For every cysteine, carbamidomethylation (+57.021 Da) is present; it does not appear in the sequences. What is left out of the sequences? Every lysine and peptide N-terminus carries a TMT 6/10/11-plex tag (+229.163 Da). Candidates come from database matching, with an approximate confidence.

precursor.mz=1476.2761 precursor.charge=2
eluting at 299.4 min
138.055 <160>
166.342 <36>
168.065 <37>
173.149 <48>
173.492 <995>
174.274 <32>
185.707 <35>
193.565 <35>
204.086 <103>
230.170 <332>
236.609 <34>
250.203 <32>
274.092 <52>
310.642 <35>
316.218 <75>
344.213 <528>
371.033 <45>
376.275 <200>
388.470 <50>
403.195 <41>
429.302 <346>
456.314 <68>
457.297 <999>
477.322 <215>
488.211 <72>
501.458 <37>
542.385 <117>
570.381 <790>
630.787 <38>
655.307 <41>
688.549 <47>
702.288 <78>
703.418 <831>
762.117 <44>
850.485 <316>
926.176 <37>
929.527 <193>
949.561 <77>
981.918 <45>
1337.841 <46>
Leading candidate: NIIPFDQMTIEDLNEVFPETK [strong, 90%]
Mods: only the fixed ones | Monoisotopic mass: 2950.5404 Da | Mass error: -0.9 ppm | Bond coverage: 9 of 20 | Measured neutral mass: 2950.538 Da
Fragment assignments: 230.170 cleaved tag | 316.218 a1 | 344.213 b1 | 376.275 y1 | 429.302 a2 | 457.297 b2 | 477.322 y2 | 488.211 internal-PFDQ | 542.385 a3 | 570.381 b3 | 703.418 y4 | 850.485 y5 | 929.527 b6 | 949.561 y6

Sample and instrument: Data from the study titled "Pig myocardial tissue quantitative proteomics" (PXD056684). The sample is from Sus scrofa domesticus. Conditions of this sample: strain: Large White; material: myocardial tissue. The protease here was trypsin. For these measurements the instrument was Orbitrap Fusion and fragmentation was done by HCD.